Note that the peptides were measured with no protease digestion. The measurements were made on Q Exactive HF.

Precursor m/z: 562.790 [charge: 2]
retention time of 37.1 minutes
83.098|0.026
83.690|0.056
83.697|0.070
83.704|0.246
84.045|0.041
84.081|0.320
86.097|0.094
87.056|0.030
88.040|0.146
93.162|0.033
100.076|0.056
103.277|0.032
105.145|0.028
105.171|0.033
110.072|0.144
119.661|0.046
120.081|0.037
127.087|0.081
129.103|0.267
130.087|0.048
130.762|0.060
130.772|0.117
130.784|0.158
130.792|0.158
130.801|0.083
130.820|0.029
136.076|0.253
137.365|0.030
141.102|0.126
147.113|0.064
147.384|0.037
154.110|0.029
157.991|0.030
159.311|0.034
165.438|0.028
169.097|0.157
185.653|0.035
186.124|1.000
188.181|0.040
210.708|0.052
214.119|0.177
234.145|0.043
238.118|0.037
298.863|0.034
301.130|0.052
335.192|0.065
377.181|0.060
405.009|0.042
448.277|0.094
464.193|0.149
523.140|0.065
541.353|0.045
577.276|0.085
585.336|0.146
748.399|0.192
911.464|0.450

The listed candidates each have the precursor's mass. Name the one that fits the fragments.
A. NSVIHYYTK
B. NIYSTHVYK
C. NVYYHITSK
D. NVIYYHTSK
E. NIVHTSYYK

C
b and y ion matches: 1 for A, 1 for B, 9 for C, 5 for D and 1 for E.

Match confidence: 99%
Fragment assignments: y1 147.11; y2 234.15; y3 335.19; y4 448.28; y5 585.34; y6 748.40; y7 911.46; b2 214.12; b3 377.18; y1-H2O 129.10; y1-NH3 130.09; a1 87.06; a2 186.12; YH internal 301.13; YYH internal 464.19; YYHI internal 577.28; immonium K-NH3 84.08; immonium L/I 86.10; immonium H 110.07; immonium Y 136.08